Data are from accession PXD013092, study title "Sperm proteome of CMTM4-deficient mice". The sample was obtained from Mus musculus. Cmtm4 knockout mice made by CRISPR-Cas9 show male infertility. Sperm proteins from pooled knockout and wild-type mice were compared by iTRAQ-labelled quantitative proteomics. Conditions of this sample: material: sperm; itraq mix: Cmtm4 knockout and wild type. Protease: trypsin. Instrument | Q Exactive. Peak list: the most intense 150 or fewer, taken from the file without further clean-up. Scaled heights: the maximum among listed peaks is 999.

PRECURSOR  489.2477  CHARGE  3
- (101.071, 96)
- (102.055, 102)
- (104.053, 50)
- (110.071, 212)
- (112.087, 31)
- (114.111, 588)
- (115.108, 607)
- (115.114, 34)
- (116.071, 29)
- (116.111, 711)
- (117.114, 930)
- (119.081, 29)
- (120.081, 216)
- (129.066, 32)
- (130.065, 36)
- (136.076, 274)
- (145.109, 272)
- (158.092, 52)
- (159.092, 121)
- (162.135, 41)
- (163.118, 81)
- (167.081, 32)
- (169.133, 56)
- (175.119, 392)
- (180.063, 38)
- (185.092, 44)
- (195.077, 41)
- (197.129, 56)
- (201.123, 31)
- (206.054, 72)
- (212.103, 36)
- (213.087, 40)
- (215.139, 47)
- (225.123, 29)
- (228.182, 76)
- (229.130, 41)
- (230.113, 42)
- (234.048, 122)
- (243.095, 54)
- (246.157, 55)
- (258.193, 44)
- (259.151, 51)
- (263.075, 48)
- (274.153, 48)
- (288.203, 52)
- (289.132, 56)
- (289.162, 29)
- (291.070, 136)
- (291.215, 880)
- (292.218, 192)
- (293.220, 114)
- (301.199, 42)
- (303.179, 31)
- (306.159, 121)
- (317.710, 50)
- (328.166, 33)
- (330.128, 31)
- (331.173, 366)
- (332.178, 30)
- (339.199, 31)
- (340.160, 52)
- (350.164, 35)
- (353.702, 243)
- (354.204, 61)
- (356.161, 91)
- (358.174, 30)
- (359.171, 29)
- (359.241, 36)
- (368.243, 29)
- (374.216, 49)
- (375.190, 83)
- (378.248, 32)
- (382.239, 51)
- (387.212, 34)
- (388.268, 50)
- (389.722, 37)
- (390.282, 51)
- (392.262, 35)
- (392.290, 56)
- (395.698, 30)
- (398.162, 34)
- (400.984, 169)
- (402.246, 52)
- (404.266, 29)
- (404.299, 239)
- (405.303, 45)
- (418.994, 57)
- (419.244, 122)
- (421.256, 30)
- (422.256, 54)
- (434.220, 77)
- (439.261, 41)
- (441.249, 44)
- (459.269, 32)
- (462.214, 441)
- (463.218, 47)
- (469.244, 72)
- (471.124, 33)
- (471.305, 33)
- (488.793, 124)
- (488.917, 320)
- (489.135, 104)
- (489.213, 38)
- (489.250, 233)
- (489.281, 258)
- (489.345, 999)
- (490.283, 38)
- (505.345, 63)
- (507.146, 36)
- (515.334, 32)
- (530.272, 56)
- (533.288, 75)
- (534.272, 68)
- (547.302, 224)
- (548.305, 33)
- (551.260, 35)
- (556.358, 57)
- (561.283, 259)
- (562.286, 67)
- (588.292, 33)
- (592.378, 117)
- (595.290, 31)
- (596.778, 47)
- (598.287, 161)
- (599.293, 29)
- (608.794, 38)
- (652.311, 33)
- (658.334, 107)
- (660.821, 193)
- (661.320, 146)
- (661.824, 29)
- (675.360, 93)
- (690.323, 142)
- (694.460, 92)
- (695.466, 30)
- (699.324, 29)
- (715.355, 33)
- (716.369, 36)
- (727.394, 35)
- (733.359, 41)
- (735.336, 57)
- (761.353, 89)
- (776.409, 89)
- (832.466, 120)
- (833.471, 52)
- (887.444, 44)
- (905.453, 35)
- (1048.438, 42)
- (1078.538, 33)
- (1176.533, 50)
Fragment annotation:
ion	m/z
y1	175.119
y2	306.159
y3	419.244
y4	547.302
y4^2	274.153
y5	675.360
y6	776.409
y7	905.453
b2	331.173
b3	462.214
b4	561.283
b5	690.323
y1-NH3	158.092
y2-NH3	289.132
y4-NH3	530.272
y5-NH3	658.334
y7-H2O	887.444
a2	303.179
a3	434.220
a4	533.288
precursor^3	489.250
int(TQQ-H2O)	340.160
int(TQQ)	358.174
immonium Q	101.071
immonium E	102.055
immonium M	104.053
immonium R-NH3	112.087
intact tag	145.109
reporter	114.111
reporter	115.108
reporter	115.114
reporter	116.111
reporter	117.114
b2+i	332.178
b3+i	463.218
y4+i	548.305
b4+i	562.286
Candidate: [iTRAQ4plex]-ADMVETQQLMR
ID confidence: firm, 99%
Mods: an iTRAQ 4-plex tag on the N-terminus
Elemental formula: C57[13C]3H104N17[15N]O20S2
Precursor error: +1.8 ppm
Explained intensity: 42%
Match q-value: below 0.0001
Source protein: EH domain-containing protein 2 (Ehd2, Q8BH64)
Neutral mass: 1464.721 Da
Residues the ladder does not order: A1-D2